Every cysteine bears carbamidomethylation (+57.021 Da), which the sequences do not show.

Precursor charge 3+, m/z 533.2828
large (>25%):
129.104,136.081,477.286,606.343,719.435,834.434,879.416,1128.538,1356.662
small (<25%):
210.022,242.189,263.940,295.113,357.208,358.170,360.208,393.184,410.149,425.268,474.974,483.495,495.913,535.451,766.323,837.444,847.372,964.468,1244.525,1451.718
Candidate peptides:
1. LKLDYMDIEAMKK (firm, 99%)
Monoisotopic mass: 1596.8255 Da
Error: +0.6 ppm
Share of listed intensity explained: 34%
Neutral mass: 1596.827 Da
Residues whose order the peaks leave open: L1-K2, L3-D4, Y5-M6, I8-E9, A10-K12
Fragment matches: 242.189 -> b2 | 360.208 -> y6^2+ | 477.286 -> y4 | 834.434 -> y7 | 879.416 -> b7 | 1128.538 -> y9 | 1356.662 -> y11 | 1451.718 -> b12

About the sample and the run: Cleavage enzyme: trypsin.